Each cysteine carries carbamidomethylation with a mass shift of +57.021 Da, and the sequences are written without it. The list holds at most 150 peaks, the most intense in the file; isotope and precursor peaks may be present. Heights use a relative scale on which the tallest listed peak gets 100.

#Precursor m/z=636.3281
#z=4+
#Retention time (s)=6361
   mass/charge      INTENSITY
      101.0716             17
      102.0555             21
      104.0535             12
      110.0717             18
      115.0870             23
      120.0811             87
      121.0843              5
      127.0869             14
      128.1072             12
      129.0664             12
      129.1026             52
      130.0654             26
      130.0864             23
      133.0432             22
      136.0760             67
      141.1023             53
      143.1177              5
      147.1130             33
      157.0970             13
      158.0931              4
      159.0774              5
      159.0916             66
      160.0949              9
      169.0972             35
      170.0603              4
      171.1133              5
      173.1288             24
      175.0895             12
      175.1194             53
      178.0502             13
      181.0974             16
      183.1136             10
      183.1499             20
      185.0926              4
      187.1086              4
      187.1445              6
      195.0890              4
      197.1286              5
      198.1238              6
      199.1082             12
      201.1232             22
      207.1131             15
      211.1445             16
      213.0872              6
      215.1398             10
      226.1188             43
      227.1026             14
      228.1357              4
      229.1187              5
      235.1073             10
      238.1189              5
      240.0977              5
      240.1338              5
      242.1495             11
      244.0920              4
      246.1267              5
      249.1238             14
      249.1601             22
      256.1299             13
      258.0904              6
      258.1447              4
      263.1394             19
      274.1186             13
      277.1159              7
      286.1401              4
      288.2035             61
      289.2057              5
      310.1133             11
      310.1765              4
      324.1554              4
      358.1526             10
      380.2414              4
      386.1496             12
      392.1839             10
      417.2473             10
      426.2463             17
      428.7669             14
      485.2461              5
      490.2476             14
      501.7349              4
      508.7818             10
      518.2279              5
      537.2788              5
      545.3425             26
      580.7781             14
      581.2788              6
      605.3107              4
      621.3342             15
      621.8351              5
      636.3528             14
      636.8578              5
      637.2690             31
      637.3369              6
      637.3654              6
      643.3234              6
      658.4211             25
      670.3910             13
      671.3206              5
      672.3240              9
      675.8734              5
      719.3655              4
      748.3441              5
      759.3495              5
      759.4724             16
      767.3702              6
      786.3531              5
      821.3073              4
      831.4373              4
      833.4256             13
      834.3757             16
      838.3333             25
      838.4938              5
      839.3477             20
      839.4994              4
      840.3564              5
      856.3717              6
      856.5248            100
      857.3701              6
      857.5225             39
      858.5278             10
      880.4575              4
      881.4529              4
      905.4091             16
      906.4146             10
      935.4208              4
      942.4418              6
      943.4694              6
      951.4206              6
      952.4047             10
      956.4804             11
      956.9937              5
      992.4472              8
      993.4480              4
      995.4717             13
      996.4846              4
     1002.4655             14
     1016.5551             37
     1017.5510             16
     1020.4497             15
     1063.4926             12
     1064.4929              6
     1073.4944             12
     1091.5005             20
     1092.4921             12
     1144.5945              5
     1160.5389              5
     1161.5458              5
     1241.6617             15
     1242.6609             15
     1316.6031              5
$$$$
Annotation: 175.12 y1; 288.20 y2; 417.25 y3; 545.34 y4; 658.42 y5; 759.47 y6; 380.24 y6²⁺; 856.52 y7; 428.77 y7²⁺; 1016.56 y8; 508.78 y8²⁺; 1241.66 y10; 621.33 y10²⁺; 211.14 b2; 158.09 y1-NH3; 485.25 b9-H2O²⁺; 183.15 a2; 238.12 int(PAS-H2O); 256.13 int(PAS); 386.15 int(PQC); 518.23 int(PASFD); 101.07 Q immonium; 102.06 E immonium; 120.08 F immonium; 133.04 C(cam) immonium; 159.09 W immonium; 121.08 F immonium+i; 160.09 W immonium+i; 289.21 y2+i; 621.84 y10²⁺+i; 857.52 y7+i; 858.53 y7+2i; 1017.55 y8+i; 1242.66 y10+i
Candidate sequences:
1) LPASFDAREQWPQCPTIKEIR, very strong, 99%
Chemical formula: C113H176N32O33S
Share of listed intensity explained: 37%
Bond coverage: 10 of 20
Source protein: Cathepsin B (CTSB, P07858)
Position in protein: 80-100
Taxon: Homo sapiens
Observed mass: 2541.283 Da

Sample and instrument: Organism of origin: Homo sapiens. The digesting enzyme was trypsin. The experiment used HCD for fragmentation.